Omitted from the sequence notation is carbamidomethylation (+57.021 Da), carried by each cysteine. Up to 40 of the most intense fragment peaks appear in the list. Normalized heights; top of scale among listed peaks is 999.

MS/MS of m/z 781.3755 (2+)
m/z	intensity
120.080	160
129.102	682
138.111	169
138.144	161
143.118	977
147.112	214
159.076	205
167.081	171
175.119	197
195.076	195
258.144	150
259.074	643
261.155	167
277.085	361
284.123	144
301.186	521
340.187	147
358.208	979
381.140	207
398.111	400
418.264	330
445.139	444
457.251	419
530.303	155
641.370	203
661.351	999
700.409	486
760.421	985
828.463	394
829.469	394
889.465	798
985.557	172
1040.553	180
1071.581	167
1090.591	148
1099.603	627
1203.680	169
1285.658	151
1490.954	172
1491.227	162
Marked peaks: 129.102 (y1-H2O), 147.112 (y1), 259.074 (b2-H2O), 277.085 (b2), 284.123 (internal-EGP), 340.187 (internal-PLE), 418.264 (y4), 445.139 (b4-H2O), 661.351 (y7), 760.421 (y8), 889.465 (y9), 1099.603 (y11), 1285.658 (y13)
Sequence: EM[+15.9949]EGPLEVGADGTLK - 99%
PTMs: oxidation on M2 | Molecular formula: C65H108N16O26S | Precursor error: +1.5 ppm | Matched intensity: 45% | Measured neutral mass: 1560.736 Da

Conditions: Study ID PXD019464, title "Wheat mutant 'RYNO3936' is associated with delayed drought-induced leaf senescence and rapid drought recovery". The specimen is from Triticum aestivum. Wheat mutant RYNO3936 and its wild-type parent Tugela DN were subjected to water deficit stress and re-watering. Leaf proteomes were compared over time (day 0, 7, 14, 21) by iTRAQ LC-MS. Conditions of this sample: material: leaf. For digestion, trypsin was used. Tandem mass spectra were obtained on Orbitrap Fusion.